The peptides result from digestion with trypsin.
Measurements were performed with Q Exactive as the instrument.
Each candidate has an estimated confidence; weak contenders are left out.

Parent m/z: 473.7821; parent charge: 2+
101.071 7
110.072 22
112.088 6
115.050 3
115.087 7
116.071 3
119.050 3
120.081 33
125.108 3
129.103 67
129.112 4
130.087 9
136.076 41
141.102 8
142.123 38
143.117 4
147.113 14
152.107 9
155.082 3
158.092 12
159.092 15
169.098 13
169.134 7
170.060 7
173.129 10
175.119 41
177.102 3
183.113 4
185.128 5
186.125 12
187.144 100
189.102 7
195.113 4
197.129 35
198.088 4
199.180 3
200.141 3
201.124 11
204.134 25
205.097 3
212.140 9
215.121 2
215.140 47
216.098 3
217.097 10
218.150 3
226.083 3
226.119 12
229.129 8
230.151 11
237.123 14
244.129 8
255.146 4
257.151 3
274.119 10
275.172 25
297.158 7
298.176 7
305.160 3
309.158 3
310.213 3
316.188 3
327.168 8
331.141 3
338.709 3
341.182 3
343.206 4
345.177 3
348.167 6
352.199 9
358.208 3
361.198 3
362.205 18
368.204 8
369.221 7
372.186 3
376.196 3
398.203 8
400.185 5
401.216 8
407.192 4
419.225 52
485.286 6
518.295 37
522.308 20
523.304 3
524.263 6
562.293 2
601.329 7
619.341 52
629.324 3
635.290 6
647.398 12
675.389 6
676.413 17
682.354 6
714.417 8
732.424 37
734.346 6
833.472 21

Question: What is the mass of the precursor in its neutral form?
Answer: 945.550 Da [(m/z − 1.00728) × 2].

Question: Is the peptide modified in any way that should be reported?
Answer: Modifications to report: none.

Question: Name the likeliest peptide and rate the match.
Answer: ITLTVGSAGK, high

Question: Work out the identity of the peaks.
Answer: y1 at 147.11, y2 at 204.13, y3 at 275.17, y4 at 362.21, y5 at 419.23, y6 at 518.30, y7 at 619.34, y8 at 732.42, y9 at 833.47, b2 at 215.14, y1-H2O at 129.10, y1-NH3 at 130.09, y2-H2O at 186.13, y4-NH3 at 345.18, y5-H2O at 401.22, y7-H2O at 601.33, y8-H2O at 714.42, y8-NH3++ at 358.21, b2-H2O at 197.13, b3-H2O at 310.21, a2 at 187.14, int(TV-CO) at 173.13, int(TV-H2O) at 183.11, int(GSA-H2O) at 198.09, int(TV) at 201.12, int(GSA) at 216.10, int(VGS-H2O) at 226.12, int(VGS) at 244.13, int(TLT-H2O) at 298.18, int(TLT) at 316.19

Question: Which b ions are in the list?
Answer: b2.

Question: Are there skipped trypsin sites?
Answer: It has none.

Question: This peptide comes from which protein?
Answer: Kynurenine-oxoglutarate transaminase 1 (nic-4, Q1K523), residues 282 to 291.

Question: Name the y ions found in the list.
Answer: y1, y2, y3, y4, y5, y6, y7, y8 and y9.